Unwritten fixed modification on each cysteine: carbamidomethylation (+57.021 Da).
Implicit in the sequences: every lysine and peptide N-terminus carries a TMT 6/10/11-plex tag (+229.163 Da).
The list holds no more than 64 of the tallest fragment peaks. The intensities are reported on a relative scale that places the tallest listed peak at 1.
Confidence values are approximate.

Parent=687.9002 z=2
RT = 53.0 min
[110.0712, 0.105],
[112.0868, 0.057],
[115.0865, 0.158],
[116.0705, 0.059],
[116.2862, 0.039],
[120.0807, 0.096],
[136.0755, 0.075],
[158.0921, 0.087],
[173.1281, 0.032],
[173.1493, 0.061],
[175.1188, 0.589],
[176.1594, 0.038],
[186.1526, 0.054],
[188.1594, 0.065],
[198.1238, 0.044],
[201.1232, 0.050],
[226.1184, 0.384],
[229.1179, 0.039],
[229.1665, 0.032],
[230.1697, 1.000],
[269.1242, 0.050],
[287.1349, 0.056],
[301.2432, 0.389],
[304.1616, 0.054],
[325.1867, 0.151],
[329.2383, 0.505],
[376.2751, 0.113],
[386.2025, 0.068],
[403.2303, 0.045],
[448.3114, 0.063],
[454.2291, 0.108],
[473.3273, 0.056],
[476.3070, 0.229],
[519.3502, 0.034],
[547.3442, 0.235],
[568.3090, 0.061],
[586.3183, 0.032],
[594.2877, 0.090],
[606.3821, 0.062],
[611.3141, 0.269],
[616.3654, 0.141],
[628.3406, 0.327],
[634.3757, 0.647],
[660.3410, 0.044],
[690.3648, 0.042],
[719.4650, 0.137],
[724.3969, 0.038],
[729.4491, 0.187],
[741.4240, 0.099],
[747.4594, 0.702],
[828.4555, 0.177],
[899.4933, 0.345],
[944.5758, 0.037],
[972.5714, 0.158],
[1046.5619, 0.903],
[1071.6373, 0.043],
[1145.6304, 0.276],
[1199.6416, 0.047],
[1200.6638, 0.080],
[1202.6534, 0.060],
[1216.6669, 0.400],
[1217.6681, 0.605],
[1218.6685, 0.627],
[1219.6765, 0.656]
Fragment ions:
175.1188,y1+ +R
304.1616,y2+ +E
403.2303,y3+ +V
628.3406,y5+ +PQ
741.4240,y6+ +L
828.4555,y7+ +S
899.4933,y8+ +A
1046.5619,y9+ +F
329.2383,b1+ +V
476.3070,b2+ +F
547.3442,b3+ +A
634.3757,b4+ +S
747.4594,b5+ +L
972.5714,b7+ +PQ
1071.6373,b8+ +V
158.0921,y1-NH3+
287.1349,y2-NH3+
386.2025,y3-NH3+
611.3141,y5-NH3+
724.3969,y6-NH3+
616.3654,b4-H2O+
729.4491,b5-H2O+
301.2432,a1+
448.3114,a2+
519.3502,a3+
606.3821,a4+
719.4650,a5+
944.5758,a7+
173.1281,internal SL-CO
198.1238,internal PQ-CO
201.1232,internal SL
226.1184,internal PQ
229.1179,internal VE
325.1867,internal PQV
454.2291,internal PQVE
112.0868,imm(R-NH3)
120.0807,imm(F)
230.1697,intact tag
Assignment: VFASLPQVER
Conf.: 99%
Mods: only the fixed ones | Monoisotopic mass: 1373.7870 Da | Precursor mass error: -0.8 ppm | Bonds covered: 8 of 9 | Measured neutral mass: 1373.786 Da

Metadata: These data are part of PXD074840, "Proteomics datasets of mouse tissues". The sample was taken from Mus musculus. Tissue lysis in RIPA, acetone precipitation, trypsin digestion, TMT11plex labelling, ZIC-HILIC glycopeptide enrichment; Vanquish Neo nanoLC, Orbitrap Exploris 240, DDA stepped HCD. Sample conditions: strain: C57BL/6N; sex: male and female mixed in TMT set. Proteins were subjected to digestion with trypsin. Run on Orbitrap Exploris 240, fragmented with HCD.